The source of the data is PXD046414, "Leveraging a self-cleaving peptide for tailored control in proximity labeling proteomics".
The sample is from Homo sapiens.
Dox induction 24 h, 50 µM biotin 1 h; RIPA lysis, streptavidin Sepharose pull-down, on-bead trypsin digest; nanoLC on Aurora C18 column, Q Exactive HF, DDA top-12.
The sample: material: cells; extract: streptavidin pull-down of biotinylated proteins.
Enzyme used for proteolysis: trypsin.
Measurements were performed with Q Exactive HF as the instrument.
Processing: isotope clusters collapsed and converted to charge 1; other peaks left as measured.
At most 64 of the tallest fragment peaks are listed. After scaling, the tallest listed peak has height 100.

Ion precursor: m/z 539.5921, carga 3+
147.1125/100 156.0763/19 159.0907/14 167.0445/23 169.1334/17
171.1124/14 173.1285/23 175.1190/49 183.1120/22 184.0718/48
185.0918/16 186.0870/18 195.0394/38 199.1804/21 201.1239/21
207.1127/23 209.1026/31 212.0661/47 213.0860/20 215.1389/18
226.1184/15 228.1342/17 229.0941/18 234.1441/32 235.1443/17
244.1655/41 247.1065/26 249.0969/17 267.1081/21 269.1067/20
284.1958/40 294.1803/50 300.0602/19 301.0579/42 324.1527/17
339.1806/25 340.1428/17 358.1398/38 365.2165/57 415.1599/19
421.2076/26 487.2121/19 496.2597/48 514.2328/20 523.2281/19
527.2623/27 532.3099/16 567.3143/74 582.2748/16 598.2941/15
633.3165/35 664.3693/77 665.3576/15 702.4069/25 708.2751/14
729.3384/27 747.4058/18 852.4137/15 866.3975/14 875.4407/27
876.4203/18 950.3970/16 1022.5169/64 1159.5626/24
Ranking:
1) NNGTAHFLEHMAFK, 0.99
PTMs: none | Explained intensity: 31% | Bond coverage: 9 of 13
Labelled peaks: 147.1125 is y1+; 294.1803 is y2+; 365.2165 is y3+; 183.1120 is y3++; 496.2597 is y4+; 633.3165 is y5+; 875.4407 is y7+; 1022.5169 is y8+; 1159.5626 is y9+; 229.0941 is b2+; 212.0661 is b2-NH3+; 340.1428 is internal HMA; 487.2121 is internal HMAF; 527.2623 is internal HFLE